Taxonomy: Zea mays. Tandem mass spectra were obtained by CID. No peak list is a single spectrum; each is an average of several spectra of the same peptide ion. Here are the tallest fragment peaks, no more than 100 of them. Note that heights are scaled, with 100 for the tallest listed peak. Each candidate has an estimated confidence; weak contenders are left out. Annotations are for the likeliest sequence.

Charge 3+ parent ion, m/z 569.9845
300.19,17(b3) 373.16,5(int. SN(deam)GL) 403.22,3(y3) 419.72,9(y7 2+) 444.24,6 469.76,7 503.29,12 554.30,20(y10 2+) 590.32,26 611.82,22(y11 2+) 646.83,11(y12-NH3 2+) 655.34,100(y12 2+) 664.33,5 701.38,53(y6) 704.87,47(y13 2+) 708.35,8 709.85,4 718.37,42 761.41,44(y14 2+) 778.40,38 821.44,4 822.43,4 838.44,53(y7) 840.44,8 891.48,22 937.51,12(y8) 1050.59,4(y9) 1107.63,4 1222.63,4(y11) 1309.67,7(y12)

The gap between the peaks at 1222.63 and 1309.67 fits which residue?
A difference of 87.04 is observed; it matches serine (S), residue mass 87.03.

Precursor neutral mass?
Subtract 1.00728 from the m/z and multiply the result by 3: 1706.932 Da.

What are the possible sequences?
#1 SVLVSN(deam)GLVHGQLLDR (99%)

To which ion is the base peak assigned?
At m/z 655.34 the ion is y12 2+, which denotes the last 12 residues (SNGLVHGQLLDR), charge 2+.

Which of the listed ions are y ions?
y3, y6, y7, y8, y9, y10, y11, y12, y13 and y14.

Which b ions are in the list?
b3.